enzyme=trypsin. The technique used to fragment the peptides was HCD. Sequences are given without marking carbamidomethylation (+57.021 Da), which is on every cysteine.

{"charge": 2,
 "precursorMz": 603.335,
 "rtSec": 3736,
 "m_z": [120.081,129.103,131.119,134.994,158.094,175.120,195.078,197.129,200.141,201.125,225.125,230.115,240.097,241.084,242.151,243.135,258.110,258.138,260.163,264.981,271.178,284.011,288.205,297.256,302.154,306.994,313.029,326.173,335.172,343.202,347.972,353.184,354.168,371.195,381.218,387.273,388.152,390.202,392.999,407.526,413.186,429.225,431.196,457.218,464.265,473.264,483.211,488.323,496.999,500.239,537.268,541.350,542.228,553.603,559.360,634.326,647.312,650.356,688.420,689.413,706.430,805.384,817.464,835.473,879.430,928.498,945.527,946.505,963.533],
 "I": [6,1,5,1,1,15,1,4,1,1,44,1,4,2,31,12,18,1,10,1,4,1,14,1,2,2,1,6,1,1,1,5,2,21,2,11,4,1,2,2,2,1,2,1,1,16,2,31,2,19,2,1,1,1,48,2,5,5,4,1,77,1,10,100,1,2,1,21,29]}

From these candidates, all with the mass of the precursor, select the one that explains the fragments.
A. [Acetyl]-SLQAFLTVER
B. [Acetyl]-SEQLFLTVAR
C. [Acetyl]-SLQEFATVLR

[Acetyl]-SLQEFATVLR, listed as C. The b and y ions that match come to 5 for A, 5 for B and 12 for C.

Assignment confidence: firm, 99%
Marked peaks:
imm F 120.08
y1-NH3 158.09
y1 175.12
internal TV 201.13
b2-H2O 225.13
internal QE-CO 230.12
internal LQ 242.15
b2 243.14
internal QE 258.11
y2-NH3 271.18
y2 288.21
a3 343.20
b3-H2O 353.18
b3-NH3 354.17
b3 371.20
y3 387.27
y8-H2O 2+ 473.26
b4-NH3 483.21
y4 488.32
b4 500.24
y5-H2O 541.35
y5 559.36
b5 647.31
y6-H2O 688.42
y6 706.43
y7-H2O 817.46
y7 835.47
y8-H2O 945.53
y8-NH3 946.51
y8 963.53